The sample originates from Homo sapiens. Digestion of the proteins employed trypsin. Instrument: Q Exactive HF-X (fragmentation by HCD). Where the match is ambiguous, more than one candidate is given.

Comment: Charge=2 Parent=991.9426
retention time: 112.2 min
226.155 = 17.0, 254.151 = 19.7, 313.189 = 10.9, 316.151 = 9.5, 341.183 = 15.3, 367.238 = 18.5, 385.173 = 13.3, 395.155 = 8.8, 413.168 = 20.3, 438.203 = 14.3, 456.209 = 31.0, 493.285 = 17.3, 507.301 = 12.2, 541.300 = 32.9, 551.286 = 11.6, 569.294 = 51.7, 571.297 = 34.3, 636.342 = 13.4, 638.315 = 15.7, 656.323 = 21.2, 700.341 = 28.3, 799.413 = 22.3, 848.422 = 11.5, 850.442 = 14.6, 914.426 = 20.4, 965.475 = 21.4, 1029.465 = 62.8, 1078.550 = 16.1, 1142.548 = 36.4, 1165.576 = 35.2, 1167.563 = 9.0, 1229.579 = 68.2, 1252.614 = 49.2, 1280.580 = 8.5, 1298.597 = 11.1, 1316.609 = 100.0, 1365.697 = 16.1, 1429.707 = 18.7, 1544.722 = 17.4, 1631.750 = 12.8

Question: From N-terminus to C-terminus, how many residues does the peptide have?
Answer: Peptide length = 18 residues.

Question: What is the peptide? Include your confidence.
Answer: AS(ph)LSDLSSLDDVEGM(ox)SVR(+6)
Est. probability: 95%

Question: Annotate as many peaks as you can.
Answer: 367.238 [y3], 571.297 [y5], 700.341 [y6], 799.413 [y7], 914.426 [y8], 1029.465 [y9], 1142.548 [y10], 1229.579 [y11], 1316.609 [y12], 1429.707 [y13], 1544.722 [y14], 1631.750 [y15], 507.301 [y5-CH4SO], 636.342 [y6-CH4SO], 850.442 [y8-CH4SO], 1078.550 [y10-CH4SO], 1165.576 [y11-CH4SO], 1252.614 [y12-CH4SO], 1298.597 [y12-H2O], 1365.697 [y13-CH4SO], 254.151 [b3-H3PO4], 341.183 [b4-H3PO4], 456.209 [b5-H3PO4], 569.294 [b6-H3PO4], 656.323 [b7-H3PO4], 316.151 [internal LSD]

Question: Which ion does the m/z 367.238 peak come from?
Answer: The ion y3 gives the peak at m/z 367.238; it corresponds to the last 3 residues (SVR), charge 1+.